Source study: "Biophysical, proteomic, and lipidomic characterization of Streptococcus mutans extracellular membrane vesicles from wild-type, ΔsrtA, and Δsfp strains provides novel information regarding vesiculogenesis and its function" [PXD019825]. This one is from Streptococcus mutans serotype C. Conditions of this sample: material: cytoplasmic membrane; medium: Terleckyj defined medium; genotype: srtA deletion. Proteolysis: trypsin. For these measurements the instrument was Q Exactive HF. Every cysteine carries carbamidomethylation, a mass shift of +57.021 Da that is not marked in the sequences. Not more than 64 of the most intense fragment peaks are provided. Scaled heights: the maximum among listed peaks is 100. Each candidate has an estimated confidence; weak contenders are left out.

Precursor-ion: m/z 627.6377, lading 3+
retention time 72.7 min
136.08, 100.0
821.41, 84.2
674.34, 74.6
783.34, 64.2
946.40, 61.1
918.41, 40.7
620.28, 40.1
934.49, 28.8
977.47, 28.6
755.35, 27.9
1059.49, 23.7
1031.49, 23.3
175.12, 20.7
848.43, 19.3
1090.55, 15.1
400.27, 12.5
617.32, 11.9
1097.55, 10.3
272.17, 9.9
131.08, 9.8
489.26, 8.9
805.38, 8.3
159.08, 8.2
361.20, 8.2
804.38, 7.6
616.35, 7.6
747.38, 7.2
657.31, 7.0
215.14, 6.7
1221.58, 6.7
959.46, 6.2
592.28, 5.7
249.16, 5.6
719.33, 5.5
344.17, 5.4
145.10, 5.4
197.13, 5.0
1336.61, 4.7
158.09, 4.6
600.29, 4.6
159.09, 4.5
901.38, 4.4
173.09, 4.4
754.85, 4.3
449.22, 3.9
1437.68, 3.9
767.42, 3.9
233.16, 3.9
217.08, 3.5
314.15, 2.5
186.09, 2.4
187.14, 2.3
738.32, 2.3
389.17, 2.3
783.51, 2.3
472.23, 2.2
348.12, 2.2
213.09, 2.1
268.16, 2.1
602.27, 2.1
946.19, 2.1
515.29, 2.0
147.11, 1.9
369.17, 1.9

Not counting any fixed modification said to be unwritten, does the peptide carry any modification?
Yes (deamidation on N7).

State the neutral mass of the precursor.
Result 1879.891 Da; calc: (m/z − 1.00728) × 3.

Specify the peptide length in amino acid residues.
The peptide is 17 residues long.

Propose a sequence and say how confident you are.
SAITATN(+0.98)MLETMTDKPR - near certain, 98%

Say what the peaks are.
175.12: y1, 272.17: y2, 400.27: y3, 515.29: y4, 616.35: y5, 747.38: y6, 848.43: y7, 977.47: y8, 1090.55: y9, 1221.58: y10, 1336.61: y11, 1437.68: y12, 719.33: y12^2, 754.85: y13^2, 159.08: b2, 805.38: b15^2, 158.09: y1-NH3, 959.46: y8-H2O, 131.08: a2, 348.12: internal TN(+0.98)M, 389.17: internal TATN(+0.98)
Further peaks fit a co-eluting peptide: RYENGYYLFGQQWR (3+, m/z 627.30): 361.20: y2, 449.22: b3, 489.26: y3, 617.32: y4, 620.28: b5, 674.34: y5, 783.34: b6, 821.41: y6, 934.49: y7, 946.40: b7, 1059.49: b8, 1097.55: y8